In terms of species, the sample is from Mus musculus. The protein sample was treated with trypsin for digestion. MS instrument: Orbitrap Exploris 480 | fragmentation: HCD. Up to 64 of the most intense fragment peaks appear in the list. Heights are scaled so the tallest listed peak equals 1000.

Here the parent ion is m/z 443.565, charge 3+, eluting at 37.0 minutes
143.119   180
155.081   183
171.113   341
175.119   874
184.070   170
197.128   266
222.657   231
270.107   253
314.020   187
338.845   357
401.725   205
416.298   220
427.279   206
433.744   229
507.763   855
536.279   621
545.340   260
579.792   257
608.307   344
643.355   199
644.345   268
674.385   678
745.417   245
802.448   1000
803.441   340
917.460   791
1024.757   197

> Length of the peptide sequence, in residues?
Residues: 13.

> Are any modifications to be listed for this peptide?
The answer is no.

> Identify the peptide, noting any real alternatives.
1. LGSGPDGAEEIKR	0.99

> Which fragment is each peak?
a2 = 143.119, int(GP) = 155.081, b2 = 171.113, y1 = 175.119, int(GPD) = 270.107, y7^2 = 401.725, y3 = 416.298, y9^2 = 507.763, y10^2 = 536.279, y4 = 545.340, y11^2 = 579.792, y12^2 = 608.307, y5 = 674.385, y6 = 745.417, y7 = 802.448, y8 = 917.460

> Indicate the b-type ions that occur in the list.
b2.

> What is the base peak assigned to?
m/z 802.448 = y7; the last 7 residues (GAEEIKR), charge 1+.

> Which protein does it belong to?
Ribosomal protein S6 kinase alpha-1 (Rps6ka1, P18653), residues 294 to 306.

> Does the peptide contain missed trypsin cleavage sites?
It contains 1, located after K12.